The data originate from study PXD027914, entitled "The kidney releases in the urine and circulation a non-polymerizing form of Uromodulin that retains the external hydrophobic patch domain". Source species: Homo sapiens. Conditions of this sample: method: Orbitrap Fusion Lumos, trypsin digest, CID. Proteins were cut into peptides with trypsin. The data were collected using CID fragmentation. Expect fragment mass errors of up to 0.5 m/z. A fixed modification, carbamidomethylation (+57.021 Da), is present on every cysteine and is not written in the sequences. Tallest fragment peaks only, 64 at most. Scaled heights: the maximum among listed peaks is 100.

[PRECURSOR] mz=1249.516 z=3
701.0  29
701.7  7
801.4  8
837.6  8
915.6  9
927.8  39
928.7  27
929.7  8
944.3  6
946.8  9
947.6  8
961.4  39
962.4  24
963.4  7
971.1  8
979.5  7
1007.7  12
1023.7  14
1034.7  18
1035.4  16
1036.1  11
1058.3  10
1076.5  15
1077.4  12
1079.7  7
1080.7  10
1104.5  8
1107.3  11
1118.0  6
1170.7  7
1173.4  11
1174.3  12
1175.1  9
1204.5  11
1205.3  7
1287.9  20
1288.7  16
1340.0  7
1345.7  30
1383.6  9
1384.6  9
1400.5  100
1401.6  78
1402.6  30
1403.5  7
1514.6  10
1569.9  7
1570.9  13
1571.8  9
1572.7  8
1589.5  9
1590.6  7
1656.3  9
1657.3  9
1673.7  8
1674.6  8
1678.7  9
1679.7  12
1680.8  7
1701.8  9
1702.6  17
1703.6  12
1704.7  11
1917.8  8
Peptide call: CFEGCECDDRFLLSQGVCIPVQDCGCTHNGR
ID confidence: 90%
Mods: only the fixed ones
Intensity explained: 53%
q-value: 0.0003
Peaks accounted for: [(801.4, "y7"), (961.4, "y8"), (1076.5, "y9"), (1204.5, "y10"), (1400.5, "y12"), (701.0, "y12^2+"), (1673.7, "y14"), (837.6, "y14^2+"), (915.6, "y16^2+"), (1079.7, "y19^2+"), (1287.9, "y22^2+"), (1104.5, "y28^3+"), (1058.3, "b8"), (1173.4, "b9"), (1589.5, "b12"), (1702.6, "b13"), (1917.8, "b15"), (1174.3, "b19^2+"), (944.3, "y8-NH3"), (1383.6, "y12-NH3"), (1384.6, "b23-H2O^2+"), (962.4, "y8 13C"), (1077.4, "y9 13C"), (1205.3, "y10 13C"), (1401.6, "y12 13C"), (1590.6, "b12 13C"), (1674.6, "y14 13C"), (1703.6, "b13 13C")]